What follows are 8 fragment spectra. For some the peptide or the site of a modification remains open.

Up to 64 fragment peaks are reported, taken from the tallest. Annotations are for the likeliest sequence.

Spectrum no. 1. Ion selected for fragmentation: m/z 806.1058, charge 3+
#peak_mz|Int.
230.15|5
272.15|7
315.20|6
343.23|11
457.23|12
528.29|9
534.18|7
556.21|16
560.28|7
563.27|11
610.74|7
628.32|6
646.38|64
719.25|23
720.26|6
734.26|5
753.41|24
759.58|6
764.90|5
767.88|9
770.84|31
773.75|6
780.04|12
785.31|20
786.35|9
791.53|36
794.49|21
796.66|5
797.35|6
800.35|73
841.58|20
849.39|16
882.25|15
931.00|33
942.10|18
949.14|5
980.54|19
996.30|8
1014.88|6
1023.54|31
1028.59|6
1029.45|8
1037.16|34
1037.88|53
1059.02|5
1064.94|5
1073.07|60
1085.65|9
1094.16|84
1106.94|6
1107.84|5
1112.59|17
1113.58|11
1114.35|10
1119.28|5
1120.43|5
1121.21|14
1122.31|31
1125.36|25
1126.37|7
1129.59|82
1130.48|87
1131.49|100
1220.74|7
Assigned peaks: none
Suggested sequence: no reliable match

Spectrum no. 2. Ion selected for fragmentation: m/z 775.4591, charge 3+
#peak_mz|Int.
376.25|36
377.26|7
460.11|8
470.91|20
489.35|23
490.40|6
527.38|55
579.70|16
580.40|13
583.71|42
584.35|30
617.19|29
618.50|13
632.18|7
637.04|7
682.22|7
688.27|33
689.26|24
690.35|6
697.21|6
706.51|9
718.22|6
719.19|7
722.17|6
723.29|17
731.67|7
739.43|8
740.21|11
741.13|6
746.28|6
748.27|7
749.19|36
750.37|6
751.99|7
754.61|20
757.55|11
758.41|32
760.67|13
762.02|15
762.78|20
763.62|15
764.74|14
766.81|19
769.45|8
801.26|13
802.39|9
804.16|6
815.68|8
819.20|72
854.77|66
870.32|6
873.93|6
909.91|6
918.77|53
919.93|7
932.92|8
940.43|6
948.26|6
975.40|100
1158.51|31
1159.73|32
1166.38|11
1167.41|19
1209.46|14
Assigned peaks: {"376.25": "y1 +K(+229.16)", "489.35": "y2 +L", "617.19": "y3 +Q", "688.27": "y4 +A", "801.26": "y5 +L", "948.26": "y6 +F", "1158.51": "y8 +PL", "579.70": "y8++", "932.92": "y14++", "460.11": "b2 +(+229.16)-DN(+0.98)", "940.43": "b6", "470.91": "b6++", "527.38": "b7++ +L", "1166.38": "b8 +L", "583.71": "b8++", "632.18": "b9++ +P", "762.78": "b11++ +LF", "819.20": "b12++ +L", "854.77": "b13++ +A", "918.77": "b14++ +Q", "975.40": "b15++ +L", "769.45": "prec-H2O+++", "377.26": "y1 iso1", "490.40": "y2 iso1"}
Suggested sequence: (+229.16)-DN(+0.98)TIEHLLPLFLAQLK(+229.16)
Confidence: moderate

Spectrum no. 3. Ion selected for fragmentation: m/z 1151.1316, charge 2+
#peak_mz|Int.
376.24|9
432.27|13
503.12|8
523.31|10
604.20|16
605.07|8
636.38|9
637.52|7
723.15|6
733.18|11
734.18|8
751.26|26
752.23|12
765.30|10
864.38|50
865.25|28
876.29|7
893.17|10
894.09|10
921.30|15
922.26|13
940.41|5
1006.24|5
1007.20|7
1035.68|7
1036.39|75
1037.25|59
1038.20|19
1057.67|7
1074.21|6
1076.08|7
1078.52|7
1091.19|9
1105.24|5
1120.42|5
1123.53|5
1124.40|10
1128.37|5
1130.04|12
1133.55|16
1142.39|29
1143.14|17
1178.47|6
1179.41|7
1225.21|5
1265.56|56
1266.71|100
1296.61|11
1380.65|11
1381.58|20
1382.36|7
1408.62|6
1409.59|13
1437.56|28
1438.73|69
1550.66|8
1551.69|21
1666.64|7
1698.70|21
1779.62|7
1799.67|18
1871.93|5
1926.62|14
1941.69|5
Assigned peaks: {"376.24": "y1 +K(+229.16)", "523.31": "y2 +F", "636.38": "y3 +L", "765.30": "y4 +E", "1178.47": "y8", "1265.56": "y9 +S", "1380.65": "y10 +N(+0.98)", "1437.56": "y11 +G", "1550.66": "y12 +I", "432.27": "b2 +(+229.16)-MA", "503.12": "b3 +A", "604.20": "b4 +T", "751.26": "b5 +F", "864.38": "b6 +I", "921.30": "b7 +G", "1036.39": "b8 +N(+0.98)", "1123.53": "b9 +S", "1408.62": "b12 +TAI", "876.29": "y5-NH3", "733.18": "b5-H2O", "723.15": "a5", "605.07": "b4 iso1", "752.23": "b5 iso1", "865.25": "b6 iso1", "1037.25": "b8 iso1"}
Suggested sequence: (+229.16)-MAATFIGN(+0.98)STAIQELFK(+229.16)
Confidence: strong
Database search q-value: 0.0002

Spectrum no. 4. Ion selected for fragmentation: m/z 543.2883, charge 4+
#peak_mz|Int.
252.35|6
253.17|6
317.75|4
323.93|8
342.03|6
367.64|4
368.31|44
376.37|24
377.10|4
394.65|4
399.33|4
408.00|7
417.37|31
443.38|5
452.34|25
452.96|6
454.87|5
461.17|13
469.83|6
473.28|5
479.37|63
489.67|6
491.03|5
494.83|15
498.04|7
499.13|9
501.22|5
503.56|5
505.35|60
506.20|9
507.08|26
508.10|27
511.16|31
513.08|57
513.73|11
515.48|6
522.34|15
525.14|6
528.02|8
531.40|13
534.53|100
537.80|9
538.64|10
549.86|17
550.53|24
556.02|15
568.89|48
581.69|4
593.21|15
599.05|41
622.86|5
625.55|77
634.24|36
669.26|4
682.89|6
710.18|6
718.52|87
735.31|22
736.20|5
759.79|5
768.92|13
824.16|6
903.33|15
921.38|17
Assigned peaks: {"505.35": "y2 +EK(+229.16)", "634.24": "y3 +E", "317.75": "y3++", "735.31": "y4 +T", "368.31": "y4++", "921.38": "y6 +N(+0.98)A", "461.17": "y6++", "568.89": "b8++", "625.55": "b9++ +L", "417.37": "b9+++", "682.89": "b10++ +N(+0.98)", "718.52": "b11++ +A", "479.37": "b11+++", "768.92": "b12++ +T", "513.08": "b12+++", "556.02": "b13+++ +E", "599.05": "b14+++ +E", "903.33": "y6-H2O", "506.20": "y2 iso1", "736.20": "y4 iso1"}
Suggested sequence: (+229.16)-HHAAYVNNLN(+0.98)ATEEK(+229.16)
Confidence: strong
Lower-ranked matches: (+229.16)-HHAAYVNN(+0.98)LNATEEK(+229.16) - very weak; (+229.16)-HHAAYVN(+0.98)NLNATEEK(+229.16) - very weak
The peaks do not settle the modification site.
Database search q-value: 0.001

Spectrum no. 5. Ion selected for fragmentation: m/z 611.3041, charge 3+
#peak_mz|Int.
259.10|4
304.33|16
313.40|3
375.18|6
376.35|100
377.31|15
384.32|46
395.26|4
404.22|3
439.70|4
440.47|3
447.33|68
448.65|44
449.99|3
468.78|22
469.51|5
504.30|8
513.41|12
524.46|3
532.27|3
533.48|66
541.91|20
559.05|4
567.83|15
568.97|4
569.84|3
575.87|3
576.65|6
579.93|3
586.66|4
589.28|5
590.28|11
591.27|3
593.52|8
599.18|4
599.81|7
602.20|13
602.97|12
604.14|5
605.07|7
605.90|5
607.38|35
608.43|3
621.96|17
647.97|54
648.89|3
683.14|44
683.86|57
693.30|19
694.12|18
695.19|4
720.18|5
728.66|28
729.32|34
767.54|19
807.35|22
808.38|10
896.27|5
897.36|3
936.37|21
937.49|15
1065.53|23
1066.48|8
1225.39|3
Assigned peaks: {"376.35": "y1 +K(+229.16)", "447.33": "y2 +A", "607.38": "y3 +C(+57.02)", "304.33": "y3++", "767.54": "y4 +C(+57.02)", "384.32": "y4++", "896.27": "y5 +E", "448.65": "y5++", "513.41": "y6++ +E", "593.52": "b3 +(+229.16)-YEA", "807.35": "b5 +TL", "404.22": "b5++", "936.37": "b6 +E", "468.78": "b6++", "1065.53": "b7 +E", "533.48": "b7++", "1225.39": "b8 +C(+57.02)", "693.30": "b9++ +C(+57.02)", "728.66": "b10++ +A", "589.28": "y3-H2O", "590.28": "y3-NH3", "395.26": "b5-H2O++", "524.46": "b7-H2O++", "377.31": "y1 iso1", "591.27": "y3-NH3 iso1", "608.43": "y3 iso1", "808.38": "b5 iso1", "897.36": "y5 iso1", "937.49": "b6 iso1", "1066.48": "b7 iso1"}
Suggested sequence: (+229.16)-YEATLEEC(+57.02)C(+57.02)AK(+229.16)
Confidence: very strong
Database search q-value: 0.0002

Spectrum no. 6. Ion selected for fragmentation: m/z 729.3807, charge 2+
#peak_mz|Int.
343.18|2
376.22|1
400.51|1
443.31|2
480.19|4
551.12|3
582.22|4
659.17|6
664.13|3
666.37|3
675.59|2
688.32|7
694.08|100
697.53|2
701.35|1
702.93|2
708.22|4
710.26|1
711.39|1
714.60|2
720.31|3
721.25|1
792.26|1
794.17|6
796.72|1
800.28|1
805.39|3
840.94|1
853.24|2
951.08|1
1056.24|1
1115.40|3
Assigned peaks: {"343.18": "y3 +PAR", "480.19": "y4 +H", "666.37": "y5 +W", "794.17": "y7 +GA", "551.12": "b3 +(+229.16)-VAC(+47.98)", "664.13": "b4 +I", "1115.40": "b8"}
Suggested sequence: (+229.16)-VAC(+47.98)IGAWHPAR
Confidence: weak

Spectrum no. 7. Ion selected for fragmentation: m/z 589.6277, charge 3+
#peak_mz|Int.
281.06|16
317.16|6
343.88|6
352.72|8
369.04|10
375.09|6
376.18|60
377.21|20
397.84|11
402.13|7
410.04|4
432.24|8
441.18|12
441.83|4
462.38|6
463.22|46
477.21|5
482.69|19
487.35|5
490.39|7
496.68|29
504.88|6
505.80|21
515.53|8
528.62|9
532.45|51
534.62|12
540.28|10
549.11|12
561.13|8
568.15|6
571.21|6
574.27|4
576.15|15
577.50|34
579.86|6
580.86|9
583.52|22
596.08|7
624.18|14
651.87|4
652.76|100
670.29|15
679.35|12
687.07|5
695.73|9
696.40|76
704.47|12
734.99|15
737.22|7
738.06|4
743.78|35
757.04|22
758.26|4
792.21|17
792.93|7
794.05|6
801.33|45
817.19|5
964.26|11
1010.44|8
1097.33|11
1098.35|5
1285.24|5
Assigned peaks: {"281.06": "y2 +DF", "410.04": "y3 +E", "757.04": "y6 +SPY", "317.16": "b1 +(+229.16)-S", "624.18": "b4 +PPL", "737.22": "b5 +L", "397.84": "b6++ +G", "441.18": "b7++ +S", "1010.44": "b8 +E", "505.80": "b8++", "1097.33": "b9 +S", "549.11": "b9++", "679.35": "b11++ +PY", "743.78": "b12++ +E", "801.33": "b13++ +D", "432.24": "b7-H2O++", "496.68": "b8-H2O++", "540.28": "b9-H2O++", "734.99": "b12-H2O++", "792.21": "b13-H2O++", "670.29": "y5 or b11-H2O++", "583.52": "prec-H2O+++", "1098.35": "b9 iso1"}
Suggested sequence: (+229.16)-SPPLLGSESPYEDF
Confidence: strong
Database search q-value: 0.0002

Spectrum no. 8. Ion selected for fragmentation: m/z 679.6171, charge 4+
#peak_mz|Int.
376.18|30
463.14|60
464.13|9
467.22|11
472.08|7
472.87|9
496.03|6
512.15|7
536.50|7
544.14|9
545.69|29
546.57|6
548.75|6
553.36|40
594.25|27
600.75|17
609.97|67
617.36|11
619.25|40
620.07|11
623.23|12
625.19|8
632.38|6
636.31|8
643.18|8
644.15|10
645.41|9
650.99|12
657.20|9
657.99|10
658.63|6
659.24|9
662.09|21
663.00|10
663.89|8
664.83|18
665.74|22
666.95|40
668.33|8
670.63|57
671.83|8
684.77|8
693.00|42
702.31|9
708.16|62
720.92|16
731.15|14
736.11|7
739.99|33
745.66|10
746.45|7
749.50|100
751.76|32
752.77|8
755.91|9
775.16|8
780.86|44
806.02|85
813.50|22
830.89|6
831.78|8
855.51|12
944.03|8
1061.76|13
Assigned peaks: {"376.18": "y1 +K(+229.16)", "463.14": "y2 +S", "594.25": "y3 +M", "467.22": "y6++ +PEI", "553.36": "y8++ +N(+0.98)G", "609.97": "y9++ +I", "739.99": "y11++ +FL", "813.50": "y12++ +F", "619.25": "b10++", "693.00": "b11++ +F", "749.50": "b12++ +L", "806.02": "b13++ +I", "1061.76": "b18++", "464.13": "y2 iso1"}
Suggested sequence: (+229.16)-AVANETGAFFFLIN(+0.98)GPEIMSK(+229.16)
Confidence: strong
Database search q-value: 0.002

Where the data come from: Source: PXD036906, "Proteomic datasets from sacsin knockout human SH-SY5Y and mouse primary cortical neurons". The analysed material came from Mus musculus. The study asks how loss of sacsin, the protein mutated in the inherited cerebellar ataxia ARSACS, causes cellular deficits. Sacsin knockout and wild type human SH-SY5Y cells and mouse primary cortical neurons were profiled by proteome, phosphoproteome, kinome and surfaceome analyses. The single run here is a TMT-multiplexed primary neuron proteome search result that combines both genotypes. The protein sample was treated with trypsin for digestion. Fragmentation type: CID. The fragment scans are low resolution (about ±0.5 m/z).